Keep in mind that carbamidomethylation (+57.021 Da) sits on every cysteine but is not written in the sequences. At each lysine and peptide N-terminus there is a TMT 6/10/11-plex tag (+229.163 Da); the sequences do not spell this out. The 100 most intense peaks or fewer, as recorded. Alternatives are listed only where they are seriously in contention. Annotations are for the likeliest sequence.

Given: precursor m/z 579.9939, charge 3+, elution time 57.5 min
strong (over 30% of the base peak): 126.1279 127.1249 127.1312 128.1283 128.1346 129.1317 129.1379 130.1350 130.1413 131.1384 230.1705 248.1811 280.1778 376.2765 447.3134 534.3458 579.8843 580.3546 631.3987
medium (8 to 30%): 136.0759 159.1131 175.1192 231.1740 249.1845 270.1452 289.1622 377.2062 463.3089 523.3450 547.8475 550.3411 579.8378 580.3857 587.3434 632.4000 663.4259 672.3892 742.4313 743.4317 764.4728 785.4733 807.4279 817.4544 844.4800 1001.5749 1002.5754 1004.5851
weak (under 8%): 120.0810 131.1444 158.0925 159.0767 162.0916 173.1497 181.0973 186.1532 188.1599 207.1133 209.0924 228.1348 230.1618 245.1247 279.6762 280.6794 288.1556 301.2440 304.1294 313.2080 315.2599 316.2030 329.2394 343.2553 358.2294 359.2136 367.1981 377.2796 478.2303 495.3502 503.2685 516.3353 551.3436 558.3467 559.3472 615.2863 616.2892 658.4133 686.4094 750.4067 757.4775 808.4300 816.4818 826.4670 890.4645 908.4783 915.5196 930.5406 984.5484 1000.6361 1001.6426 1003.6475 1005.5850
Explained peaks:
126.1279,reporter ion
127.1249,reporter ion
127.1312,reporter ion
128.1283,reporter ion
128.1346,reporter ion
129.1317,reporter ion
129.1379,reporter ion
130.1350,reporter ion
130.1413,reporter ion
131.1384,reporter ion
131.1444,reporter ion
136.0759,imm(Y)
230.1705,whole tag
231.1740,whole tag isotope
316.2030,y4^2
376.2765,y1
377.2062,b1
377.2796,y1 isotope
447.3134,y2
516.3353,y3-H2O
523.3450,b3-CH4SO
534.3458,y3
587.3434,b3
631.3987,y4
632.4000,y4 isotope
686.4094,b4-CH4SO
742.4313,y5-NH3
743.4317,b5-CH4SO
750.4067,b4
807.4279,b5
808.4300,b5 isotope
844.4800,b6-CH4SO
890.4645,b6-H2O
908.4783,b6
915.5196,b7-CH4SO
Putative peptide: M(ox)PIYGTAQPSAK
Certainty: 99%
Modifications: oxidation on M1; Precursor mass error: +3.6 ppm; Bonds covered: 9 of 11; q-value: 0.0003

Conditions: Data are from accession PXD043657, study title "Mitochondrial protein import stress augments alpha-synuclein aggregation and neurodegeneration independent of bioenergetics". Organism: Mus musculus. The sample: material: spinal cord, Triton X-100 insoluble fraction; extract: 0.5% Triton X-100 insoluble fraction. Digestion protease: trypsin. What were the spectra measured on? Orbitrap Fusion Lumos.